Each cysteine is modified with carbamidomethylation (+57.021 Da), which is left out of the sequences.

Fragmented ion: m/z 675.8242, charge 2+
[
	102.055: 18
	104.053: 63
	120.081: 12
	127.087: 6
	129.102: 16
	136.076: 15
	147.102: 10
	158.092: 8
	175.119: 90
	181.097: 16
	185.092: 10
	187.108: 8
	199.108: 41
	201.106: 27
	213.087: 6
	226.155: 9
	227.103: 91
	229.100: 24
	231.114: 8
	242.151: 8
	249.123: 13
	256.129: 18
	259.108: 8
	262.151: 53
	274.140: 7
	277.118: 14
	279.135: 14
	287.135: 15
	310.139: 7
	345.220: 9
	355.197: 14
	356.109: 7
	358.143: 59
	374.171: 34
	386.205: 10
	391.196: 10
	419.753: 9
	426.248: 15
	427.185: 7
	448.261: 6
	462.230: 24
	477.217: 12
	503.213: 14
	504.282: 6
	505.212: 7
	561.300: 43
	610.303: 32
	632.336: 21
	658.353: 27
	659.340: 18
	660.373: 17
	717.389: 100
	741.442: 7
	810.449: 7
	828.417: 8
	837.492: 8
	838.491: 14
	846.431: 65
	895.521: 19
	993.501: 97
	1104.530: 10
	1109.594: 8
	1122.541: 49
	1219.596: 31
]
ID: MPEFEGVVAESR (near certain)
Mods: none | Elemental formula: C58H91N15O20S | Monoisotopic mass: 1349.6286 Da | Error: +3.9 ppm | Share of listed intensity explained: 74% | Bonds covered: 11 of 11 | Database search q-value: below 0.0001 | Protein match: Dynein axonemal heavy chain 7 (CHLRE_05g244250v5, A0A2K3DSC5) | Protein positions: 905-916 | Species: Chlamydomonas reinhardtii | Measured neutral mass: 1349.634 Da | Order not fixed by the main ion series: none
Annotation: Imm-E at 102.055, Imm-M at 104.053, Imm-F at 120.081, y1-NH3 at 158.092, y1 at 175.119, internal PE-CO at 199.108, a2 at 201.106, internal PE at 227.103, b2 at 229.100, internal EF-CO at 249.123, internal EF-H2O at 259.108, y2 at 262.151, internal EF at 277.118, b3 at 358.143, y3-NH3 at 374.171, y3 at 391.196, y4 at 462.230, a4 at 477.217, internal PEFE at 503.213, b4 at 505.212, y5 at 561.300, y11++ at 610.303, y6 at 660.373, y7 at 717.389, y8-H2O at 828.417, y8 at 846.431, y9 at 993.501, y10-H2O at 1104.530, y10 at 1122.541, y11 at 1219.596

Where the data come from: Sampled organism(s): Chlamydomonas reinhardtii. Sample conditions: strain: 21gr (CC-1690, mt+); genotype: wild type; material: cilia. Digestion was done with trypsin. Instrument: Q Exactive HF (fragmentation by HCD).